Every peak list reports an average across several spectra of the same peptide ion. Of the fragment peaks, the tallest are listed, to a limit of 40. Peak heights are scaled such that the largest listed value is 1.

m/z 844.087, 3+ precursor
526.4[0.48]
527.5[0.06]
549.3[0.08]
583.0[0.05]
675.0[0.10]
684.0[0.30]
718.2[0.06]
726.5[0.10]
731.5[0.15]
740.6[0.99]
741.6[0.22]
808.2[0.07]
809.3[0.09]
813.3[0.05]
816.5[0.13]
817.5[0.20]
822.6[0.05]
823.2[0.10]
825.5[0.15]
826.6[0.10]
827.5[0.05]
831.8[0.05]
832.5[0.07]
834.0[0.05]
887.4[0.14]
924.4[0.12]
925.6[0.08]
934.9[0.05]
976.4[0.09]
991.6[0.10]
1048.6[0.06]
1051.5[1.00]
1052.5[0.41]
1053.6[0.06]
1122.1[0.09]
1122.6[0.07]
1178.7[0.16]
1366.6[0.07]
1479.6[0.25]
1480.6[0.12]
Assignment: RVFIM[Oxidation]DNCEELIPEYLNFIR (fairly high, 90%)
Modifications: oxidation on M5
Calculated monoisotopic mass: 2529.2396 Da
Intensity explained: 71%
Source protein: Heat shock protein HSP 90-alpha (Hsp90aa1, P82995)
Protein positions: 368-387
Fragment ions: 526.4 y8++, 549.3 y4+, 583.0 y9++, 675.0 b11-H2O++, 684.0 b11++, 731.5 b12-H2O++, 740.6 b12++, 825.5 y6+, 826.6 y6+ iso1, 991.6 b16++, 1048.6 b17++, 1051.5 y8+, 1052.5 y8+ iso1, 1122.1 b18++, 1178.7 b19++ or y19-H2O++, 1366.6 b11+, 1479.6 b12+, 1480.6 b12+ iso1

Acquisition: In terms of species, the sample is from Rattus norvegicus. Fragmentation mode: CID. Expect fragment mass errors of up to 0.5 m/z.